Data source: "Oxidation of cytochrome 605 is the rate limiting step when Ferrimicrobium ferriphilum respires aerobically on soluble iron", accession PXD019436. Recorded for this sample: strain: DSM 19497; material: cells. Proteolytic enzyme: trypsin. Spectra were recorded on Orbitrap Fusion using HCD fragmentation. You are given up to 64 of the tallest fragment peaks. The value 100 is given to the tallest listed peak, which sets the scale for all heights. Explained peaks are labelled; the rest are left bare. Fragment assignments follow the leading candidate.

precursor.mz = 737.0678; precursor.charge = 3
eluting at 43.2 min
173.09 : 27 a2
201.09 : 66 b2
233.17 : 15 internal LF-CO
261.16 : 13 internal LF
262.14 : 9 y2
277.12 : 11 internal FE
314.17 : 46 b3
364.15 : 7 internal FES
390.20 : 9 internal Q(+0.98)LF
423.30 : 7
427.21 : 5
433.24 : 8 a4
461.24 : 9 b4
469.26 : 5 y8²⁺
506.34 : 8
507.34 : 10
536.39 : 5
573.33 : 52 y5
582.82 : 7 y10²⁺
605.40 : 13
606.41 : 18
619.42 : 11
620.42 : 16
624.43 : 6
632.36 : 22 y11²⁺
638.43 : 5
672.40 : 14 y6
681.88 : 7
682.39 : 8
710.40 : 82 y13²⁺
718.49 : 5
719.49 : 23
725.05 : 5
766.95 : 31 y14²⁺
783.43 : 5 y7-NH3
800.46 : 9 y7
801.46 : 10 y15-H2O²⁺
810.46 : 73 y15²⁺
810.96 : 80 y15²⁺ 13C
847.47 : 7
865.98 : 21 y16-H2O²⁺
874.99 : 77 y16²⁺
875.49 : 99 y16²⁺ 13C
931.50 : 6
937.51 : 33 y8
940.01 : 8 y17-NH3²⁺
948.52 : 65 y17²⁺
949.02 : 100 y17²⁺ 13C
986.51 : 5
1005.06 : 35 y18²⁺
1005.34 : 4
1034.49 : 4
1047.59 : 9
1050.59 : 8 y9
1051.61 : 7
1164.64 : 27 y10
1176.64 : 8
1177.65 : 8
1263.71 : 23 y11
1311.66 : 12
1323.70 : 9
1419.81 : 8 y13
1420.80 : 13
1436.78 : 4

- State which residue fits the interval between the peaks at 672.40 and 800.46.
  Gap 128.06: glutamine (Q), residue mass 128.06.

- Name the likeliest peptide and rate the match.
  AQ(+0.98)LFESLGVVNIHQVPTLDK (confidence 0.98)

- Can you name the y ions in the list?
  y2, y5, y6, y7, y8, y9, y10, y11, y13, y14, y15, y16, y17 and y18.

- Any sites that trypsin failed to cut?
  No, none.

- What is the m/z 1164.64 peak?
  The ion y10 accounts for m/z 1164.64: the last 10 residues (NIHQVPTLDK), charge 1+.

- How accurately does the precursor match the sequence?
  Against the calculated m/z of 737.0670, the error is +1.1 ppm.